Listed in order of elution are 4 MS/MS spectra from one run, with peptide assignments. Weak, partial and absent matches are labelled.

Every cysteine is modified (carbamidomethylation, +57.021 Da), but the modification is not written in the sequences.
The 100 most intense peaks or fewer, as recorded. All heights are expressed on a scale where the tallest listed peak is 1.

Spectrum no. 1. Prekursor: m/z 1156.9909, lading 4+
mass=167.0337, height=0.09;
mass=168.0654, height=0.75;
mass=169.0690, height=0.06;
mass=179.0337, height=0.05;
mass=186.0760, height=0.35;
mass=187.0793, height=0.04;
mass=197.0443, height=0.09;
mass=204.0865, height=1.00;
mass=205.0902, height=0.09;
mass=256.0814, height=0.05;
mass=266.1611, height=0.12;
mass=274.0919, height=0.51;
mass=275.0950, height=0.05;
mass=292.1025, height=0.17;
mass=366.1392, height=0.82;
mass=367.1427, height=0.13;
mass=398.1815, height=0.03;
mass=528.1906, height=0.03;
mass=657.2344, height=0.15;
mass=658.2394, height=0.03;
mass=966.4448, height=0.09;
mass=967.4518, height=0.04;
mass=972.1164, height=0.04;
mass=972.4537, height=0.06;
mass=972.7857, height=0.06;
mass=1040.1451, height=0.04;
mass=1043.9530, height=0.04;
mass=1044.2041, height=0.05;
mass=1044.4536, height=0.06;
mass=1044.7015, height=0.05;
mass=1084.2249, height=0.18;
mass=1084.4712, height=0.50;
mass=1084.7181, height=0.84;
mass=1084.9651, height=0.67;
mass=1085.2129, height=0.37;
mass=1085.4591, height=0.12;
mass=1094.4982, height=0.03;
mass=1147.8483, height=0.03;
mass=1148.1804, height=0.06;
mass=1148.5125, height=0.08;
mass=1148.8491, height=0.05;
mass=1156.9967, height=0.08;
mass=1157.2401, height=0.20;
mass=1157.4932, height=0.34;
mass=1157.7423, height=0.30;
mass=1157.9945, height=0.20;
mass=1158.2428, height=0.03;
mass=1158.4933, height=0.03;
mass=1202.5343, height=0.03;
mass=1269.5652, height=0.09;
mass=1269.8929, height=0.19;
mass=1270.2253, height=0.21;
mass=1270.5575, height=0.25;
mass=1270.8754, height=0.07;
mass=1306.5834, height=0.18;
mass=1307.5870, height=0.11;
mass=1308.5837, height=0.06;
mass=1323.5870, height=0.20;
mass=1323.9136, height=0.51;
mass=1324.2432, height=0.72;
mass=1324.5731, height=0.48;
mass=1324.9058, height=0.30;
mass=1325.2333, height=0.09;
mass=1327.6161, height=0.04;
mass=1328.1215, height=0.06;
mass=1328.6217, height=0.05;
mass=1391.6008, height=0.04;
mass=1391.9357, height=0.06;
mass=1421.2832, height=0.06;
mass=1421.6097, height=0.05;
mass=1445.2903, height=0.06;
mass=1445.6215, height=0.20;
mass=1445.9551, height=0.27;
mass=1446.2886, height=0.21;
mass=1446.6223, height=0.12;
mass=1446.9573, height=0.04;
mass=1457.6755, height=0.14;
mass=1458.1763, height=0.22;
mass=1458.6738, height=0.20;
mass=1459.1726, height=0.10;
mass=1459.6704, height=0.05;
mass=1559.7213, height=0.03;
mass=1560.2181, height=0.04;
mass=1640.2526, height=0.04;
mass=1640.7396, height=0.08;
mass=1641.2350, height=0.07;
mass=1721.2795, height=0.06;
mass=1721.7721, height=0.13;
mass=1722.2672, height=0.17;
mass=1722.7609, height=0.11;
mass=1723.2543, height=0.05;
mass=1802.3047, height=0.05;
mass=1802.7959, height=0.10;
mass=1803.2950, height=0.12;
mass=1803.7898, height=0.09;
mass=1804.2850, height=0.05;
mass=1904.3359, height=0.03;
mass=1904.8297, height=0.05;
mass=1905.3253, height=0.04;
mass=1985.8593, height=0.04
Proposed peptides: {"YPHKPEINSTTHPGADLQENFCR and an N-glycan of composition HexNAc4Hex5NeuAc1 (+1913.677 Da), position not fixed by the fragments": "90%"}
Ion assignments: 168.07 [oxonium HexNAc-2H2O], 169.07 [oxonium HexNAc-2H2O 13C], 186.08 [oxonium HexNAc-H2O], 187.08 [oxonium HexNAc-H2O 13C], 204.09 [oxonium HexNAc], 205.09 [oxonium HexNAc 13C], 266.16 [internal HK], 274.09 [oxonium NeuAc-H2O], 275.10 [oxonium NeuAc-H2O 13C], 292.10 [oxonium NeuAc], 366.14 [oxonium HexHexNAc], 367.14 [oxonium HexHexNAc 13C], 398.18 [b3], 528.19 [oxonium Hex2HexNAc], 657.23 [oxonium HexHexNAcNeuAc], 658.24 [oxonium HexHexNAcNeuAc 13C], 966.44 [y7], 967.45 [y7 13C], 972.12 [Y1+++], 972.45 [Y1+++ 13C], 972.79 [Y1+++ 13C2], 1147.85 [Y4+++], 1148.18 [Y4+++ 13C], 1148.51 [Y4+++ 13C2], 1148.85 [Y4+++ 13C3], 1157.00 [precursor++++], 1157.24 [precursor++++ 13C], 1157.49 [precursor++++ 13C2], 1157.74 [precursor++++ 13C3], 1306.58 [y11], 1307.59 [y11 13C], 1308.58 [y11 13C2], 1457.68 [Y1++], 1458.18 [Y1++ 13C], 1458.67 [Y1++ 13C2], 1459.17 [Y1++ 13C3], 1640.25 [Y3++], 1721.28 [Y4++], 1721.77 [Y4++ 13C], 1722.27 [Y4++ 13C2], 1722.76 [Y4++ 13C3], 1802.30 [Y5++], 1802.80 [Y5++ 13C], 1803.30 [Y5++ 13C2], 1803.79 [Y5++ 13C3]

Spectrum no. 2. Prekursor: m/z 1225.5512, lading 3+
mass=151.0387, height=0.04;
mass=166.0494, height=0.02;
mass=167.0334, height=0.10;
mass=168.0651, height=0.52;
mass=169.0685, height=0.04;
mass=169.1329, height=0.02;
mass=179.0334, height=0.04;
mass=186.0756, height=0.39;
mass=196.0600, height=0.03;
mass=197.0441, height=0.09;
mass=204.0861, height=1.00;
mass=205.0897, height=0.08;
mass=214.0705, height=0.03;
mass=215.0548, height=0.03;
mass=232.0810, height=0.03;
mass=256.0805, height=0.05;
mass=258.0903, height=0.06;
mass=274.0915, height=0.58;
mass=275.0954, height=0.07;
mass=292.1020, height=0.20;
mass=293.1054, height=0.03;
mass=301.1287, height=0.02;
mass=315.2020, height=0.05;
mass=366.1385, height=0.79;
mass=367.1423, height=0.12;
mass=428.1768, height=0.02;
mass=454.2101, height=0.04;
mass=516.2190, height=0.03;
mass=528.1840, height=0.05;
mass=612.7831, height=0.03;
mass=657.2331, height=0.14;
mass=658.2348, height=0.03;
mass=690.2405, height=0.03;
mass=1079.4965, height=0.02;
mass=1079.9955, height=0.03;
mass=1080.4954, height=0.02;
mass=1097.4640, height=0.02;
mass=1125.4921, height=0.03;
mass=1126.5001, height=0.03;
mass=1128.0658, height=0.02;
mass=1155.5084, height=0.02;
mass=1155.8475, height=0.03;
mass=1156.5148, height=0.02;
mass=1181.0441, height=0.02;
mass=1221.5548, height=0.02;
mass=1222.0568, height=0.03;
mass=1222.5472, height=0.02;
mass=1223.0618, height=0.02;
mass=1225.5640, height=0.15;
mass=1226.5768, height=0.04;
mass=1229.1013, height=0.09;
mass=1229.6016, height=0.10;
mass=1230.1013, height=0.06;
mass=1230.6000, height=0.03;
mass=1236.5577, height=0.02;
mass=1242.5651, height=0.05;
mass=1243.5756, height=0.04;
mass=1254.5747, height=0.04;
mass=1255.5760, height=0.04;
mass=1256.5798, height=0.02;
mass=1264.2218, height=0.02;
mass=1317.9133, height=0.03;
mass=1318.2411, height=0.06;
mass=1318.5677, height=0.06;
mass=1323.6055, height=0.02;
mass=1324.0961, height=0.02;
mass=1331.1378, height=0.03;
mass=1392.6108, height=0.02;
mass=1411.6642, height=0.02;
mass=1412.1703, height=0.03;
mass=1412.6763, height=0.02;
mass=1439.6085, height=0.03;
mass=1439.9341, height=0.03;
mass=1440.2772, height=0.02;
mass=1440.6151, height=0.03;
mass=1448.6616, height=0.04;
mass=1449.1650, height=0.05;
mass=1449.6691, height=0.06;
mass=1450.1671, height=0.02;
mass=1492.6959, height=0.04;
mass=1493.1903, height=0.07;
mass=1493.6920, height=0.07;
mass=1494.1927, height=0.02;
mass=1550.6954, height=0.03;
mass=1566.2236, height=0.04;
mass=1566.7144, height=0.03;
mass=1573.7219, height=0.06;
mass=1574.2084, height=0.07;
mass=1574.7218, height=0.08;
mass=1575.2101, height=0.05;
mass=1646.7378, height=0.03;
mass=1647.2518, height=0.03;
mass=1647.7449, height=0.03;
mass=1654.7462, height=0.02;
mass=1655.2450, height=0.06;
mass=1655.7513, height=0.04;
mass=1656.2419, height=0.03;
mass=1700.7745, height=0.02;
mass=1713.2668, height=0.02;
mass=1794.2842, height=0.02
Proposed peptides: no peptide assigned

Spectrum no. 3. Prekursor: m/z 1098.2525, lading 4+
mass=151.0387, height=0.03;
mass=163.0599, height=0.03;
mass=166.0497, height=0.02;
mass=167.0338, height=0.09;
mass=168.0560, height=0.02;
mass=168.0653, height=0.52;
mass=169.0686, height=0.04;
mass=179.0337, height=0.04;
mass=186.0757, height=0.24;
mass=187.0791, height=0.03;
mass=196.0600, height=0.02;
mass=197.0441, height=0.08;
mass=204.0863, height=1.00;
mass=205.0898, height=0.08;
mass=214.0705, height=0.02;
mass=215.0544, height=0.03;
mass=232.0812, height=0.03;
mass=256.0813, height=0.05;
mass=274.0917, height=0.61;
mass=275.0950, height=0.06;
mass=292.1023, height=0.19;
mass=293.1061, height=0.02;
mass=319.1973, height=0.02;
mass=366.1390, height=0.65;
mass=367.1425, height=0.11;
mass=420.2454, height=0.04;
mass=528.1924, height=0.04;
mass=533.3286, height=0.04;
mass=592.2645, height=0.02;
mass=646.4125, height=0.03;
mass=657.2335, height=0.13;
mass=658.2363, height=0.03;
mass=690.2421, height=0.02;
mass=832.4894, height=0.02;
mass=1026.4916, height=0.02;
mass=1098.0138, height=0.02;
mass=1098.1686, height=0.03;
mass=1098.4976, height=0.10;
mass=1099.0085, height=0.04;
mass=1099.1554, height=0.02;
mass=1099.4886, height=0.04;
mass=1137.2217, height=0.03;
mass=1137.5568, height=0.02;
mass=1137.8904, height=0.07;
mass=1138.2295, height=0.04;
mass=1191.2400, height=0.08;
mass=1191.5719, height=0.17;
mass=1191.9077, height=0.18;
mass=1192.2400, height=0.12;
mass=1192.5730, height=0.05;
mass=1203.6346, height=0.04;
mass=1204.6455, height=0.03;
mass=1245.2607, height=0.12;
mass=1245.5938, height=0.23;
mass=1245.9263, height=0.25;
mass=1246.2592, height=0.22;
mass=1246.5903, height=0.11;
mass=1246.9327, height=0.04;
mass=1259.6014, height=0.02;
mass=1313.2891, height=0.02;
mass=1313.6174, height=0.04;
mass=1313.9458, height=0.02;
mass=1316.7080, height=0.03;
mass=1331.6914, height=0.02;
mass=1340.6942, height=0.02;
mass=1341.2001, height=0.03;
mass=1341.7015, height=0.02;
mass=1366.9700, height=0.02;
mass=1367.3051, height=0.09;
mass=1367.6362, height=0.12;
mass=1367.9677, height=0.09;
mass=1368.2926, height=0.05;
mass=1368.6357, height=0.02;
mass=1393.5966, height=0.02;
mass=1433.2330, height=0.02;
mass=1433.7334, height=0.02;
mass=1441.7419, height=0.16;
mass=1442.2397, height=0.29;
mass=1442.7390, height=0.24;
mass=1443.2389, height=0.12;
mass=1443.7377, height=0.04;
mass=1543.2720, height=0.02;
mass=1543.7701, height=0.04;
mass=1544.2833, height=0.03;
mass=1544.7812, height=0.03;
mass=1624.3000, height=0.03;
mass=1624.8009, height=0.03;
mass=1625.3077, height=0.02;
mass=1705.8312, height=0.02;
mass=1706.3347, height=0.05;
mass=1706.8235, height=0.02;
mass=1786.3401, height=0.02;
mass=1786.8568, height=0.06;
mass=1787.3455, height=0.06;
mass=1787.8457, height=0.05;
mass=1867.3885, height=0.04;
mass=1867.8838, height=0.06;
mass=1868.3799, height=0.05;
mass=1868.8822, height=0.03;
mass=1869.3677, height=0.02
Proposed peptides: {"MVSHHN[+1710.5977]LTTGATLINEQWLLTTAK": "90%"}
Modifications: an N-glycan of composition HexNAc3Hex5NeuAc1 on N6
Elemental formula: C183H297N37O84S
Stretches of unproven order: M1-H5, N6-L13, N15-Q17, T22-K24
Ion assignments: 168.07 [oxonium HexNAc-2H2O], 169.07 [oxonium HexNAc-2H2O 13C], 186.08 [oxonium HexNAc-H2O], 187.08 [oxonium HexNAc-H2O 13C], 204.09 [oxonium HexNAc], 205.09 [oxonium HexNAc 13C], 274.09 [oxonium NeuAc-H2O], 275.10 [oxonium NeuAc-H2O 13C], 292.10 [oxonium NeuAc], 293.11 [oxonium NeuAc 13C], 319.20 [y3], 366.14 [oxonium HexHexNAc], 367.14 [oxonium HexHexNAc 13C], 420.25 [y4], 528.19 [oxonium Hex2HexNAc], 533.33 [y5], 592.26 [b5], 646.41 [y6], 657.23 [oxonium HexHexNAcNeuAc], 658.24 [oxonium HexHexNAcNeuAc 13C], 832.49 [y7], 1137.22 [Y4+++], 1137.56 [Y4+++ 13C], 1137.89 [Y4+++ 13C2], 1138.23 [Y4+++ 13C3], 1191.24 [Y5+++], 1191.57 [Y5+++ 13C], 1191.91 [Y5+++ 13C2], 1192.24 [Y5+++ 13C3], 1203.63 [y10], 1204.65 [y10 13C], 1316.71 [y11], 1441.74 [Y1++], 1442.24 [Y1++ 13C], 1442.74 [Y1++ 13C2], 1443.24 [Y1++ 13C3], 1543.27 [Y2++], 1543.77 [Y2++ 13C], 1544.28 [Y2++ 13C2], 1544.78 [Y2++ 13C3], 1624.30 [Y3++], 1624.80 [Y3++ 13C], 1625.31 [Y3++ 13C2], 1786.34 [Y5++], 1786.86 [Y5++ 13C], 1787.35 [Y5++ 13C2], 1787.85 [Y5++ 13C3]

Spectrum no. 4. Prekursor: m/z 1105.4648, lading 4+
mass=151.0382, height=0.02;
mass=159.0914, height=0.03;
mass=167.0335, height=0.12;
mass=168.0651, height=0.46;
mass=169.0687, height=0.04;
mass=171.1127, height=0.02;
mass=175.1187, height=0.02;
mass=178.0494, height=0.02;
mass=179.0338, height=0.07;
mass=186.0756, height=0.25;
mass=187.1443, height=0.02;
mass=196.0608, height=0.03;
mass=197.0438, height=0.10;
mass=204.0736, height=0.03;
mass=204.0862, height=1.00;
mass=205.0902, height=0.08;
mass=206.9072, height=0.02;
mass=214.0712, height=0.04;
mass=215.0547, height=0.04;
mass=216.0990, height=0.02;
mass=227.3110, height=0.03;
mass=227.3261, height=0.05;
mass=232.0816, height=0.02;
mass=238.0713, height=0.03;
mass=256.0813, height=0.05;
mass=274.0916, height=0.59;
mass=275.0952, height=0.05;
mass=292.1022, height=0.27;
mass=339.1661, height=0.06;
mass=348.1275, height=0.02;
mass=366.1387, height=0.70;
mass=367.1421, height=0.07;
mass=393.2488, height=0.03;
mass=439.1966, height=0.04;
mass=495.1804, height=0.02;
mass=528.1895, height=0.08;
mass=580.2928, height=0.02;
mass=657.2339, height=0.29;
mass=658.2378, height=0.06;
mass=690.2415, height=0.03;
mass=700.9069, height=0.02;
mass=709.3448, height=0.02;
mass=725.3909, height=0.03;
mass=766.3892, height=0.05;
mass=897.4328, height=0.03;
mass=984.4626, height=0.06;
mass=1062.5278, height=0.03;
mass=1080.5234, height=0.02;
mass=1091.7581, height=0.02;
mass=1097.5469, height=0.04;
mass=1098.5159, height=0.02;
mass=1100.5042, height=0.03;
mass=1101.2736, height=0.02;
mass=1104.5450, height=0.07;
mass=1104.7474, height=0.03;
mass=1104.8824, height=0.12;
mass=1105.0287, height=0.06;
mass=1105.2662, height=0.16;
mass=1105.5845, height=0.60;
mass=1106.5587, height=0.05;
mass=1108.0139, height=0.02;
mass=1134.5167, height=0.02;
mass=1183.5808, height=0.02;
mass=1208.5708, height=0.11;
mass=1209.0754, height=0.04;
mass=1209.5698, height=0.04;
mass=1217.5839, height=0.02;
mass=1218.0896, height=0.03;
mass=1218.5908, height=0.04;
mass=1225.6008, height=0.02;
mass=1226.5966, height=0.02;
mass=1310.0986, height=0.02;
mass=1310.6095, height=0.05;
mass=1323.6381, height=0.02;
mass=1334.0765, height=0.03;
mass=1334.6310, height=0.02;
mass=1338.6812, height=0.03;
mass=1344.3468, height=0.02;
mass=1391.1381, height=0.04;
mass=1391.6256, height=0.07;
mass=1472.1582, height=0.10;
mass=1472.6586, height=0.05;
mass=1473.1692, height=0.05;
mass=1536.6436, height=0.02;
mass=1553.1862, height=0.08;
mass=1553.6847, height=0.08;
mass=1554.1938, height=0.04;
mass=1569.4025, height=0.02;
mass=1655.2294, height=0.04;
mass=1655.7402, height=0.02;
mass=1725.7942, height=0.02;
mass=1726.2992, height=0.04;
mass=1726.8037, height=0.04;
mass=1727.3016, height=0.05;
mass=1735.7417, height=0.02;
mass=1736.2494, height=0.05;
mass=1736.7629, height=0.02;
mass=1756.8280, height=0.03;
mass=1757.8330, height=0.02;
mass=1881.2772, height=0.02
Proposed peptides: {"TLN[+2204.7724]QSSDELQLSMGNAMFVK via the M+1 peak": "90%"}
Modifications: an N-glycan of composition HexNAc4Hex5NeuAc2 on N3
Elemental formula: C177H289N31O94S2
Stretches of unproven order: T1-Q4, S5-E8, G14-M17, F18-K20
Ion assignments: 168.07 [oxonium HexNAc-2H2O], 169.07 [oxonium HexNAc-2H2O 13C], 186.08 [oxonium HexNAc-H2O], 187.14 [a2], 204.09 [oxonium HexNAc], 205.09 [oxonium HexNAc 13C], 216.10 [internal QS], 274.09 [oxonium NeuAc-H2O], 275.10 [oxonium NeuAc-H2O 13C], 292.10 [oxonium NeuAc], 366.14 [oxonium HexHexNAc], 367.14 [oxonium HexHexNAc 13C], 393.25 [y3], 528.19 [oxonium Hex2HexNAc], 657.23 [oxonium HexHexNAcNeuAc], 658.24 [oxonium HexHexNAcNeuAc 13C], 766.39 [y7], 897.43 [y8], 984.46 [y9], 1080.52 [y10-NH3], 1097.55 [y10], 1098.52 [b10-H2O], 1208.57 [y11-NH3], 1209.57 [y11-NH3 13C], 1225.60 [y11], 1226.60 [y11 13C], 1310.10 [Y2++], 1310.61 [Y2++ 13C], 1338.68 [y12], 1391.14 [Y3++], 1472.16 [Y4++], 1472.66 [Y4++ 13C], 1473.17 [Y4++ 13C2], 1553.19 [Y5++], 1553.68 [Y5++ 13C], 1554.19 [Y5++ 13C2], 1756.83 [y16], 1757.83 [y16 13C]

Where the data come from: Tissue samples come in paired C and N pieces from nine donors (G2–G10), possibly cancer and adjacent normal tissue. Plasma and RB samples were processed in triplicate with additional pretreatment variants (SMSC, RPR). Sample details: material: plasma. The sample was digested using trypsin. Fragmentation type: HCD.